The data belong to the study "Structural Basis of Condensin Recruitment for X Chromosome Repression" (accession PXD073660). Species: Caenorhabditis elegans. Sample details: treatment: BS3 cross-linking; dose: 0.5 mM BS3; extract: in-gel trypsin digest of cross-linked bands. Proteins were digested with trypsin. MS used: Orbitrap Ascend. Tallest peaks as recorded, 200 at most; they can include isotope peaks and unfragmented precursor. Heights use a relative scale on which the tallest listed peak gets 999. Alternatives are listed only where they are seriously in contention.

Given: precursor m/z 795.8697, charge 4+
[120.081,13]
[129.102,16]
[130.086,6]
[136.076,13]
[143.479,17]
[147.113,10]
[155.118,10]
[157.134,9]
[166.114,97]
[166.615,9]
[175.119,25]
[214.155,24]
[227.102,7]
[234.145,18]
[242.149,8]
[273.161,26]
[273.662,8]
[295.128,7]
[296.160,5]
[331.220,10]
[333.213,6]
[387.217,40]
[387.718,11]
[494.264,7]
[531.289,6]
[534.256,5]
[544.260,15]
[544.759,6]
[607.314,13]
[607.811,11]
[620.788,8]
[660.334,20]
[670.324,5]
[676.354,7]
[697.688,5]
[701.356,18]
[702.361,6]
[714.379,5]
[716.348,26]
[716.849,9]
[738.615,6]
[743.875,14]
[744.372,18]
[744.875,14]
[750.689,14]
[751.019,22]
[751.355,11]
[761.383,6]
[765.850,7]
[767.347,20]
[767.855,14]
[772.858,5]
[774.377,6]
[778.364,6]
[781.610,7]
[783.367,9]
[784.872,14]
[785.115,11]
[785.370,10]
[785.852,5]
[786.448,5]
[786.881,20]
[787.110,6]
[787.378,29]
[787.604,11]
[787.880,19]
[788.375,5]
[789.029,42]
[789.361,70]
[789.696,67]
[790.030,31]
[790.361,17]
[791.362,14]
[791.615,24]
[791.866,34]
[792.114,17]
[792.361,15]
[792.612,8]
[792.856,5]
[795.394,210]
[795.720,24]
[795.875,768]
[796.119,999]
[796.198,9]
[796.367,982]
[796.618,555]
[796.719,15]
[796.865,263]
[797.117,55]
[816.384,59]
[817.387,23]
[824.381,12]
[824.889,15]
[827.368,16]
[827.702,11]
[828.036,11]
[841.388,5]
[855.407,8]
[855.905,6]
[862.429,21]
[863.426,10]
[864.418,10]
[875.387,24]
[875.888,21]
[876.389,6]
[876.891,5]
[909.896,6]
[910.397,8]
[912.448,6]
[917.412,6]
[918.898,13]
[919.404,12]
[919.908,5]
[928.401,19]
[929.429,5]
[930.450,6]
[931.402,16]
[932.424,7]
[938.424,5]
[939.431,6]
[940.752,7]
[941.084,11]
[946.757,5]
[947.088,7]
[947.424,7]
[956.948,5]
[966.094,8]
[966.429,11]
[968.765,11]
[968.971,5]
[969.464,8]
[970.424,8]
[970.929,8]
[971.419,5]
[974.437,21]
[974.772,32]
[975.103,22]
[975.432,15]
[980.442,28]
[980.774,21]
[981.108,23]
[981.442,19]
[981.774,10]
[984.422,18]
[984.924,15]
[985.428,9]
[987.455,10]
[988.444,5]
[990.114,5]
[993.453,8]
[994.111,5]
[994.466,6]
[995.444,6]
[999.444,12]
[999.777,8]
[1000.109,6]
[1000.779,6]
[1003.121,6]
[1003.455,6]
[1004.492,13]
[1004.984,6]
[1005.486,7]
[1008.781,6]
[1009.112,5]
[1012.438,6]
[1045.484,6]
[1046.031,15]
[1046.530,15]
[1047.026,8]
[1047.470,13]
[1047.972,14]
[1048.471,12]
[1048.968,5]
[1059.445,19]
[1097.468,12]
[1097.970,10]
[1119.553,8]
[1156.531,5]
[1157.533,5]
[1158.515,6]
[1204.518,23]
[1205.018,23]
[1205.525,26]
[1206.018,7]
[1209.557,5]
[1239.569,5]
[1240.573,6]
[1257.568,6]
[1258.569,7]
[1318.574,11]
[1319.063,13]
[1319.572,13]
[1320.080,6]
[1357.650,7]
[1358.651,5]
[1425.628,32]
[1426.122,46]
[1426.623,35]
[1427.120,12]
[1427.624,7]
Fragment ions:
| m/z | ion |
|---|---|
| 175.119 | y1 +R |
| 331.220 | y2 +R |
| 166.114 | y2^2 |
| 273.161 | y4^2 +VD |
| 660.334 | y5 +D |
| 387.217 | y6^2 +L |
| 494.264 | y8^2 +VD |
| 607.314 | y10^2 +PE |
| 716.348 | y12^2 +SM |
| 824.381 | y14^2 +TD |
| 917.412 | y16^2 +AD |
| 1047.470 | y18^2 +PY |
| 750.689 | y19^3 +R |
| 789.029 | y20^3 +D |
| 827.368 | y21^3 +D |
| 1008.781 | y26^3 |
| 701.356 | b6 |
| 816.384 | b7 +D |
| 931.402 | b8 +D |
| 544.260 | b9^2 +R |
| 767.347 | b13^2 |
| 875.387 | b15^2 +TD |
| 918.898 | b16^2 +S |
| 984.422 | b17^2 +M |
| 1097.468 | b19^2 +PE |
| 1204.518 | b21^2 +VD |
| 1318.574 | b23^2 +LD |
| 1425.628 | b25^2 +VD |
| 909.896 | b16-H2O^2 |
| 910.397 | b16-NH3^2 |
| 791.615 | p-NH3^4 |
| 227.102 | internal PE |
| 136.076 | immonium Y |
| 166.615 | y2^2 13C |
| 273.662 | y4^2 13C |
| 387.718 | y6^2 13C |
| 544.759 | b9^2 13C |
| 607.811 | y10^2 13C |
| 702.361 | b6 13C |
| 716.849 | y12^2 13C |
| 751.019 | y19^3 13C |
| 751.355 | y19^3 13C2 |
| 767.855 | b13^2 13C |
| 789.361 | y20^3 13C |
| 789.696 | y20^3 13C2 |
| 790.030 | y20^3 13C3 |
| 791.866 | p-NH3^4 13C |
| 792.114 | p-NH3^4 13C2 |
| 792.361 | p-NH3^4 13C3 |
| 817.387 | b7 13C |
| 824.889 | y14^2 13C |
| 827.702 | y21^3 13C |
| 828.036 | y21^3 13C2 |
| 875.888 | b15^2 13C |
| 876.389 | b15^2 13C2 |
| 876.891 | b15^2 13C3 |
| 919.404 | b16^2 13C |
| 919.908 | b16^2 13C2 |
| 984.924 | b17^2 13C |
| 985.428 | b17^2 13C2 |
| 1009.112 | y26^3 13C |
| 1047.972 | y18^2 13C |
| 1048.471 | y18^2 13C2 |
| 1048.968 | y18^2 13C3 |
| 1097.970 | b19^2 13C |
| 1205.018 | b21^2 13C |
| 1205.525 | b21^2 13C2 |
| 1206.018 | b21^2 13C3 |
| 1426.122 | b25^2 13C |
| 1426.623 | b25^2 13C2 |
| 1427.120 | b25^2 13C3 |
Best candidate: RALTSD[+57.0215]DDRPYADTDSMPEVDLDVDRR
Confidence: possible
Competing matches: [+57.0215]-RALTSDDDRPYADTDSMPEVDLDVDRR (unlikely)
The doubt is over which residue is modified.